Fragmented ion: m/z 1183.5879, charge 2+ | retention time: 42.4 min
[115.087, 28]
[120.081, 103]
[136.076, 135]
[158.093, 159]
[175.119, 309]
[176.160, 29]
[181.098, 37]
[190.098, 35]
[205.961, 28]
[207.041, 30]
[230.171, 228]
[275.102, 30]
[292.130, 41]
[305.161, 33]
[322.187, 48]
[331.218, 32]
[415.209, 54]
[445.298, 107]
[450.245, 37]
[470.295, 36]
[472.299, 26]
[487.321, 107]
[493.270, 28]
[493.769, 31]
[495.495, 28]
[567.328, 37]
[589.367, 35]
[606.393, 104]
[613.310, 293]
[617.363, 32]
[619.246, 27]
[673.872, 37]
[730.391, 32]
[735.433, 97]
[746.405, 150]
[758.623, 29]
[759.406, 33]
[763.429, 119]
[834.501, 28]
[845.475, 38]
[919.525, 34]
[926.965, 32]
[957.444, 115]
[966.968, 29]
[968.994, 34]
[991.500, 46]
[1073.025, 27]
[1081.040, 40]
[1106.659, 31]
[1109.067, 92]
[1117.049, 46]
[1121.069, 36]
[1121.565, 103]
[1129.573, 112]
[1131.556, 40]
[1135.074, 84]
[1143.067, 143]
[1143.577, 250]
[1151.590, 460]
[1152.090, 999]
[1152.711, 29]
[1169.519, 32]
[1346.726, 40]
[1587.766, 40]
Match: (tmt)-TRFEVTGLM(ox)ENTEYQFR (very strong)
Modified residues: a TMT 6/10/11-plex tag on the N-terminus and oxidation on M9
Elemental formula: C101[13C]4H161N26[15N]O33S
Theoretical neutral mass: 2365.1575 Da
Matched intensity: 64%
Organism: Mus musculus
Observed mass: 2365.161 Da
Assignments: 120.081 is imm F; 136.076 is imm Y; 158.093 is y(1)-NH3; 175.119 is y(1); 230.171 is tag ion; 305.161 is y(2)-NH3; 322.187 is y(2); 331.218 is b(1); 450.245 is y(3); 470.295 is b(2)-NH3; 487.321 is b(2); 567.328 is b(8)^2; 606.393 is a(3); 613.310 is y(4); 617.363 is b(3)-NH3; 735.433 is a(4); 746.405 is b(4)-NH3; 763.429 is b(4); 845.475 is b(5)-NH3; 957.444 is y(7); 1151.590 is precursor-CH4SO^2; 1152.090 is precursor-CH4SO^2 iso1; 1169.519 is y(9)-CH4SO

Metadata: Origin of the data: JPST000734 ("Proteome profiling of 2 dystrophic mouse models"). Organism: Mus musculus. Sample conditions: strain: C57BL/6 background; material: tibialis anterior muscle; health: mixed: healthy and Duchenne muscular dystrophy models; time: 80 weeks of age; multiplexed genotypes: wild type, mdx, mdx52 (3 mice each); fraction: IEF fraction 67. The protein sample was treated with trypsin for digestion. Fragmentation by HCD; spectra measured on Q Exactive.